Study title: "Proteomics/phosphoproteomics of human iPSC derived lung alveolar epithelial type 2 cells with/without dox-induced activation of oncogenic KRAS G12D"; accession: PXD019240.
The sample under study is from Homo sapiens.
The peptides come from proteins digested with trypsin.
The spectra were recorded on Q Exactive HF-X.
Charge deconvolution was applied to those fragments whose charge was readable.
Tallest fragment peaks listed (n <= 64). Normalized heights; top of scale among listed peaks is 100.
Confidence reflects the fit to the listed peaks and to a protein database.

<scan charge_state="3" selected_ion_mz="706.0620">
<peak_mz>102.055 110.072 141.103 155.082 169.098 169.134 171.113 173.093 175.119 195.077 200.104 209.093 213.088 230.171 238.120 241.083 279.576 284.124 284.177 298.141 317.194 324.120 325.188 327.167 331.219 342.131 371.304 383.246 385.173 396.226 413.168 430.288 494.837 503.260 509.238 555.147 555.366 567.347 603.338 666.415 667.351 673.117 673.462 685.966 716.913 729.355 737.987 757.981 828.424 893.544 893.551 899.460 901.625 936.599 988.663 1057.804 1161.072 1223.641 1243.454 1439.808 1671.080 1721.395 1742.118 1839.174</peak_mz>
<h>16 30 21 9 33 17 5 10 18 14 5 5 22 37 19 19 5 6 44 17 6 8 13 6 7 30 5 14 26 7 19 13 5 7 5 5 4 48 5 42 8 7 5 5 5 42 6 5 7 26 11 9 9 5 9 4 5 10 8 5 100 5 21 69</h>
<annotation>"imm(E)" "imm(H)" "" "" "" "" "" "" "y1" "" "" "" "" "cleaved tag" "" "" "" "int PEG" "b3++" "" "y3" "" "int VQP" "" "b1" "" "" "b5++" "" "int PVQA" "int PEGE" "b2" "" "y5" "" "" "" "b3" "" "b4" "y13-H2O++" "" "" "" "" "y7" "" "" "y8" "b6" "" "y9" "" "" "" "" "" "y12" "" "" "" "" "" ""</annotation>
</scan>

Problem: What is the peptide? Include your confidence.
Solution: (tmt)-TVHVVQPVQAVPEGEAAR, very high

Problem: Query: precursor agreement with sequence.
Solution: Error in ppm: +0.1 (calculated m/z 706.0619).

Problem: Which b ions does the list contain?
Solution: b1, b2, b3, b4, b5 and b6.

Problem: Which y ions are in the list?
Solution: y1, y3, y5, y7, y8, y9 and y12.

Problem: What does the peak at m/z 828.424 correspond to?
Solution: It is y8 at m/z 828.424: the last 8 residues (VPEGEAAR), charge 1+.